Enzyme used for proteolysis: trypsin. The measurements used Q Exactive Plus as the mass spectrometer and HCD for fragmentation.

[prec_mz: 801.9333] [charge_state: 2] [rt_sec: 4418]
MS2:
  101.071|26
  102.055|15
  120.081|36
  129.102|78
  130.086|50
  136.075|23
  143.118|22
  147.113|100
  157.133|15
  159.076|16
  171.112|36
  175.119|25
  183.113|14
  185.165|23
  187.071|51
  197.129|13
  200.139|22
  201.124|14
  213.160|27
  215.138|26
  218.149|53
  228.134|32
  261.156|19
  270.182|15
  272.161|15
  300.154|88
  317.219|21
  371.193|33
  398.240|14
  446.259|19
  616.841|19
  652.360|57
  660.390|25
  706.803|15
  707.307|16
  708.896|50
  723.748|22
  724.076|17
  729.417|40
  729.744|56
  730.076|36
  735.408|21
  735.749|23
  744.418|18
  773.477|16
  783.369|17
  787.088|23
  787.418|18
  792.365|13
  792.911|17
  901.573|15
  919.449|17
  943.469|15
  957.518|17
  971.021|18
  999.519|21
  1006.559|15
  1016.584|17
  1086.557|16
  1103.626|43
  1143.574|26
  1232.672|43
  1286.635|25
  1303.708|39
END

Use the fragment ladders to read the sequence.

The precursor at m/z 801.9333, charge 2+, has a neutral mass of 1601.852 Da.

y-ion series, C-terminus onward, starting at 19.018 (water plus a proton):
y1 147.113: +128.095 = K
y2 218.149: +71.036 = A
y3 317.219: +99.070 = V
y4 446.259: +129.040 = E
y6 660.390: +214.131 = a gap that fits L/I + T (order open)
y7 773.477: +113.087 = L/I
y8 901.573: +128.096 = K
y9 1016.584: +115.011 = D
y10 1103.626: +87.042 = S
y11 1232.672: +129.046 = E
y12 1303.708: +71.036 = A
Delta mass, final y ion to intact peptide (MH+): 299.15 = a gap that fits L/I + W (order open)

Reading the b ions from the N-terminus, with a proton (1.007) as the start:
b(n) 187.071: +186.064 = a gap that fits W, or A + D, or E + G (order open)
b(n) 300.154: +113.083 = L/I
b(n) 371.193: +71.039 = A
b(n) 943.469: +572.276 = residues left unassigned
b(n) 1286.635: +343.166 = residues left unassigned
Delta (MH+ - H2O - last b): 298.21 = residues left unassigned

What the steps support is [186.064 Da]LAESDKL[214.131 Da]EVAK; they leave the rest open. Mass does not tell L from I, so L stands for either.

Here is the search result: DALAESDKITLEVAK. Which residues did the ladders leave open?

The gap of 186.064 is DA, calculated 186.064.
The gap of 214.131 is TL, calculated 214.132.
The peptide's calculated mass is 1601.851 Da.

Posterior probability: 99%
Interpreted peaks: 102.055 -> imm(E), 129.102 -> y1-H2O, 130.086 -> y1-NH3, 143.118 -> VA-CO internal, 147.113 -> y1, 159.076 -> a2, 171.112 -> VA internal, 187.071 -> b2, 197.129 -> IT-H2O internal, 200.139 -> y2-H2O, 201.124 -> y2-NH3, 215.138 -> IT internal, 218.149 -> y2, 272.161 -> a3, 300.154 -> b3, 317.219 -> y3, 371.193 -> b4, 446.259 -> y4, 616.841 -> y11^2+, 652.360 -> y12^2+, 660.390 -> y6, 708.896 -> y13^2+, 735.408 -> y14-H2O^2+, 744.418 -> y14^2+, 773.477 -> y7, 901.573 -> y8, 943.469 -> b9, 1016.584 -> y9, 1103.626 -> y10, 1232.672 -> y11, 1286.635 -> b12, 1303.708 -> y12